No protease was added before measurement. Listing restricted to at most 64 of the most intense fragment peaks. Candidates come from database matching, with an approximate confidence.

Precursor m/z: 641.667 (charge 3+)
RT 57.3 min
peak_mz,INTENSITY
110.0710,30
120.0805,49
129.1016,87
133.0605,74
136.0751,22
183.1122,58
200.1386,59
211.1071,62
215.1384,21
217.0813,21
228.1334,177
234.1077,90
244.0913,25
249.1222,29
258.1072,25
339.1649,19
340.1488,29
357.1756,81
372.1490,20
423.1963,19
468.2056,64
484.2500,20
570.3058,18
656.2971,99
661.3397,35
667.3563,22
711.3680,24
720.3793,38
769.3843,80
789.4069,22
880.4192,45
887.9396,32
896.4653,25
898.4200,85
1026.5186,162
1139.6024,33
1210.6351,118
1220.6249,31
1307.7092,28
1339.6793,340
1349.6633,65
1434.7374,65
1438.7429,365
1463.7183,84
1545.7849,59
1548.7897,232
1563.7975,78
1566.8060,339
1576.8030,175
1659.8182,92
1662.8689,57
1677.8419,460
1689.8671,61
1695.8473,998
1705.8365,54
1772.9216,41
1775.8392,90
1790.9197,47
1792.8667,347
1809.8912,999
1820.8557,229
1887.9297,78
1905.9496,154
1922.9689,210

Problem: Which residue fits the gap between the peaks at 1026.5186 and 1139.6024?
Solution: The separation is 113.0838, consistent with leucine or isoleucine (L/I) at residue mass 113.0841.

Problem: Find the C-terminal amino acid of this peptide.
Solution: That is asparagine (N).

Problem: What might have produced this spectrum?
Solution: LNEQVEAIKELGDHITN
Certainty: firm

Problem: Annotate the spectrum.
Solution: 110.0710 imm(H), 133.0605 y1, 200.1386 a2, 211.1071 b2-NH3, 215.1384 IT internal, 217.0813 y2-NH3, 228.1334 b2, 234.1077 y2, 244.0913 NE internal, 258.1072 EQ internal, 339.1649 b3-H2O, 340.1488 b3-NH3, 357.1756 b3, 372.1490 NEQ internal, 423.1963 LGDH internal, 468.2056 b4-NH3, 484.2500 y4, 570.3058 y10²⁺, 656.2971 y6, 661.3397 y12-H2O²⁺, 711.3680 b13-H2O²⁺, 769.3843 y7, 880.4192 y8-H2O, 898.4200 y8, 1026.5186 y9, 1139.6024 y10, 1210.6351 y11, 1339.6793 y12, 1438.7429 y13, 1548.7897 y14-H2O, 1566.8060 y14, 1576.8030 b14, 1677.8419 y15-H2O, 1689.8671 b15, 1695.8473 y15, 1772.9216 b16-H2O, 1790.9197 b16, 1792.8667 y16-NH3, 1809.8912 y16, 1922.9689 precursor

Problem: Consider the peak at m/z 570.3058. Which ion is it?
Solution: The ion at m/z 570.3058 is y10²⁺, corresponding to the last 10 residues (IKELGDHITN), charge 2+.

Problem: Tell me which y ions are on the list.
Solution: y1, y2, y4, y6, y7, y8, y9, y10, y11, y12, y13, y14, y15 and y16.

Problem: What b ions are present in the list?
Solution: b2, b3, b14, b15 and b16.